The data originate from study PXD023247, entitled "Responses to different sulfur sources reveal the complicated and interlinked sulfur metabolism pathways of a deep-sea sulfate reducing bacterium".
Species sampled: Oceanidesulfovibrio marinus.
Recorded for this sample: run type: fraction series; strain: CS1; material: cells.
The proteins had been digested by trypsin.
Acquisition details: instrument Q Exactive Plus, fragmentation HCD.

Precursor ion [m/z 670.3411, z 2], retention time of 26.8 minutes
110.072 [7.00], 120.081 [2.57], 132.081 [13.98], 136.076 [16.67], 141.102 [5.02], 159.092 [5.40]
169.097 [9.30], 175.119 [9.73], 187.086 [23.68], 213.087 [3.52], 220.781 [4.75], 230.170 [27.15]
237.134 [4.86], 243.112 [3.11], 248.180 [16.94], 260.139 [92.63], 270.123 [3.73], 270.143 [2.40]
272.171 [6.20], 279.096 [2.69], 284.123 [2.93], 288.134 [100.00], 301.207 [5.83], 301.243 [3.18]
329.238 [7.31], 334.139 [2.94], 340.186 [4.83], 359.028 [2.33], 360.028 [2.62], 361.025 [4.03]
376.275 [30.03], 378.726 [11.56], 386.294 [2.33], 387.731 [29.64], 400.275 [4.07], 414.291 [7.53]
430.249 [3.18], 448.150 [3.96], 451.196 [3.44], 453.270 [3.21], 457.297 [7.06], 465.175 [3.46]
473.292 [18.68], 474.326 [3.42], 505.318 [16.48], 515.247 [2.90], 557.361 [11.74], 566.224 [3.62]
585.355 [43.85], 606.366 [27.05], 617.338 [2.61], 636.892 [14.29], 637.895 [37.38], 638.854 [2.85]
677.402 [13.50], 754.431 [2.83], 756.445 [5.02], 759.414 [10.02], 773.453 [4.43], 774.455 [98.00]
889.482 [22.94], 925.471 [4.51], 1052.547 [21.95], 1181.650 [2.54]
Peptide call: TWYDPATEK(+229.16)
Probability: 99%
Formula: C59[13C]4H91N12[15N]O19 | Monoisotopic mass: 1338.6659 Da | Mass error: +1.3 ppm | Explained intensity: 64% | Cleavages seen: 7 of 8 | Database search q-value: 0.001 | Source protein: BMP family ABC transporter substrate-binding protein (DQK91_01575, A0A6P1ZQ49) | Measured neutral mass: 1338.668 Da
Assigned peaks:
- 288.134: b2
- 774.455: y5
- 260.139: a2
- 376.275: y1
- 387.731: y5 2+
- 230.170: cleaved tag
- 606.366: y3
- 889.482: y6
- 1052.547: y7
- 136.076: imm(Y)
- 505.318: y2
- 677.402: y4
- 378.726: y5-H2O 2+
- 169.097: internal PA
- 159.092: imm(W)
- 141.102: internal PA-CO
- 756.445: y5-H2O
- 270.123: b2-H2O
- 566.224: b4
- 213.087: internal DP
- 465.175: internal WYD
- 451.196: b3
- 284.123: internal DPA
- 279.096: internal YD
- 270.143: internal PAT